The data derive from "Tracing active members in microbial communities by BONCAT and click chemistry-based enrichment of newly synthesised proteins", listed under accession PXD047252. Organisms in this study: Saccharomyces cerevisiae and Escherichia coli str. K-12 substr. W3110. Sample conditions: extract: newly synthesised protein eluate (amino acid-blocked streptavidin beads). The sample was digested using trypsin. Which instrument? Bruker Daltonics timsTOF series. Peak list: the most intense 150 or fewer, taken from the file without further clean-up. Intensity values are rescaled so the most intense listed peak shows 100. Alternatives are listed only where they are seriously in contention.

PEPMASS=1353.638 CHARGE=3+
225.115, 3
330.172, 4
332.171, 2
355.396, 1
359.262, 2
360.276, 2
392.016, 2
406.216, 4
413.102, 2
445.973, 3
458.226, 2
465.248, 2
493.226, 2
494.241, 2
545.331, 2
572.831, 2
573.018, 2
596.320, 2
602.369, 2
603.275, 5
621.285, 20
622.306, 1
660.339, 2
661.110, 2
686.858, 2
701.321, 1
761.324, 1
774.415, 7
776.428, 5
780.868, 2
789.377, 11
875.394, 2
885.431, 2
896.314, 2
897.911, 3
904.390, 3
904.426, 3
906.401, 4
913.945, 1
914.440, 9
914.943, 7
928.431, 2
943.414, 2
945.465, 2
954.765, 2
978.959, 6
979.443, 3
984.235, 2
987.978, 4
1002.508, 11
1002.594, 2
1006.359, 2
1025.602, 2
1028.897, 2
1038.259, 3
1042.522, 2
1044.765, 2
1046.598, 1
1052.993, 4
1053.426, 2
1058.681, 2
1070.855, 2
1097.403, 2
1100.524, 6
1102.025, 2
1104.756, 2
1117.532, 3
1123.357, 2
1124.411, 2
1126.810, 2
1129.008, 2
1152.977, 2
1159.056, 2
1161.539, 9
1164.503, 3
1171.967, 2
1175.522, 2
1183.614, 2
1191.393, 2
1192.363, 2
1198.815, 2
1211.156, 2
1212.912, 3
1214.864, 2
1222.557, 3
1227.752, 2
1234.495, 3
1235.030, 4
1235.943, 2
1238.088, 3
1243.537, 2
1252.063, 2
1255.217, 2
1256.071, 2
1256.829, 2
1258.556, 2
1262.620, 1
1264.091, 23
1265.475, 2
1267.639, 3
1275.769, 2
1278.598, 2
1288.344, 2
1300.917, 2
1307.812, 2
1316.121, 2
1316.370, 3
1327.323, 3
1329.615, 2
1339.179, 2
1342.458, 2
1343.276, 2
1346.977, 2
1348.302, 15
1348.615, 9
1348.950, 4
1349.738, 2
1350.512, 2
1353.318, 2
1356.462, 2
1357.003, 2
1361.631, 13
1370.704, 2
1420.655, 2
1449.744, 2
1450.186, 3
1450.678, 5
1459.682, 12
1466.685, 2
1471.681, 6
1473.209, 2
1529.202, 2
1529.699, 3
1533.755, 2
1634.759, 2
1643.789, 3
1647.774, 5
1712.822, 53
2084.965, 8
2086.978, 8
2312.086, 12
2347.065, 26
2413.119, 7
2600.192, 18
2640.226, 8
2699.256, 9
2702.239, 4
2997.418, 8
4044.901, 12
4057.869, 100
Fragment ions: 359.262 = y(3) +LVK, 602.369 = y(5) +GW, 774.415 = y(7) +GD, 1002.508 = y(9) +PM, 1117.532 = y(10) +D, 1459.682 = y(13) +VNE, 1712.822 = y(16) +PGV, 913.945 = y(17)++ +N, 2084.965 = y(19) +EE, 2312.086 = y(21) +NL, 2413.119 = y(22) +T, 1264.091 = y(23)++ +N, 2640.226 = y(24) +I, 2997.418 = y(27) +VEE, 330.172 = b(3) +SEI, 493.226 = b(4) +Y, 621.285 = b(5) +Q, 789.377 = b(7) +PA, 904.390 = b(8) +D, 1161.539 = b(11) +GTV, 2347.065 = b(21), 2600.192 = b(24) +PGV, 2699.256 = b(25) +V, 1100.524 = y(10)-NH3, 603.275 = b(5)-H2O, 701.321 = b(6)-NH3, 943.414 = b(9)-H2O, 458.226 = int. EINT
Candidate: SEIYQPADGTVEEINTNLEENPGVVNEDPMGDGWLVK, 99%
PTMs: none | Elemental formula: C175H268N44O65S | Intensity explained: 38% | Backbone bonds with an ion: 21 of 36 | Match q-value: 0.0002 | Source protein: Glycine cleavage system H protein, mitochondrial (GCV3, P39726) | Position in protein: 105-141 | Taxon: Saccharomyces cerevisiae | Neutral mass: 4057.892 Da | Stretches of unproven order: S1-I3, P6-A7, G9-T10, N17-L18, P22-V24, N26-E27, P29-M30, G31-D32, G33-W34, L35-K37